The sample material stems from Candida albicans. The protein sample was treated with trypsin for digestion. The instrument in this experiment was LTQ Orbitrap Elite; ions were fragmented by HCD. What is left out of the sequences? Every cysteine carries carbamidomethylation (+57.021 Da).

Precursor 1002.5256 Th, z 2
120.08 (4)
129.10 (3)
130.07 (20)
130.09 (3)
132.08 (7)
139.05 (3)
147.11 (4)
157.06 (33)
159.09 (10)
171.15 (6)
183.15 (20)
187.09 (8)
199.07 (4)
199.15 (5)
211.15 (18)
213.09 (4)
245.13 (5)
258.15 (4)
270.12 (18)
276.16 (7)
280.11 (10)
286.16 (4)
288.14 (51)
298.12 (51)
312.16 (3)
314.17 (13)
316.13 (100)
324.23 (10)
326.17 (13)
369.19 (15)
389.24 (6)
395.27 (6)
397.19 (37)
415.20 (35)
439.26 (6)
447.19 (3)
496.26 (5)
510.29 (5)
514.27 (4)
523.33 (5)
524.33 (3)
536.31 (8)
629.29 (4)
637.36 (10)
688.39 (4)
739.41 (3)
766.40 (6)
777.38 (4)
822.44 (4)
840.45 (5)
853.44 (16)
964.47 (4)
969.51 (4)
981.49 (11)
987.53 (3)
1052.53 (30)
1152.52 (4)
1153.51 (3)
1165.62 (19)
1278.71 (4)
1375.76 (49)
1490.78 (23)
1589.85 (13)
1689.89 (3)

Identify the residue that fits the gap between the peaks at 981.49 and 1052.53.
Difference 71.04, in line with alanine (A) (residue mass 71.04).

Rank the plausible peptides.
EWVVDPIIAQSETFIEK
ID confidence: secure

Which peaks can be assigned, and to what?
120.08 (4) immonium F
129.10 (3) y1-H2O
130.07 (20) unknown
130.09 (3) y1-NH3
132.08 (7) unknown
139.05 (3) unknown
147.11 (4) y1
157.06 (33) unknown
159.09 (10) immonium W
171.15 (6) VV-CO internal
183.15 (20) PI-CO internal
187.09 (8) unknown
199.07 (4) unknown
199.15 (5) VV internal
211.15 (18) PI internal
213.09 (4) DP internal
245.13 (5) unknown
258.15 (4) y2-H2O
270.12 (18) unknown
276.16 (7) y2
280.11 (10) unknown
286.16 (4) WV internal
288.14 (51) a2
298.12 (51) b2-H2O
312.16 (3) VDP internal
314.17 (13) VVD internal
316.13 (100) b2
324.23 (10) PII internal
326.17 (13) DPI internal
369.19 (15) unknown
389.24 (6) y3
395.27 (6) PIIA internal
397.19 (37) b3-H2O
415.20 (35) b3
439.26 (6) DPII internal
447.19 (3) unknown
496.26 (5) b4-H2O
510.29 (5) unknown
514.27 (4) b4
523.33 (5) PIIAQ internal
524.33 (3) unknown
536.31 (8) y4
629.29 (4) b5
637.36 (10) y5
688.39 (4) y12++
739.41 (3) unknown
766.40 (6) y6
777.38 (4) unknown
822.44 (4) unknown
840.45 (5) unknown
853.44 (16) y7
964.47 (4) y8-NH3
969.51 (4) unknown
981.49 (11) y8
987.53 (3) unknown
1052.53 (30) y9
1152.52 (4) unknown
1153.51 (3) unknown
1165.62 (19) y10
1278.71 (4) y11
1375.76 (49) y12
1490.78 (23) y13
1589.85 (13) y14
1689.89 (3) unknown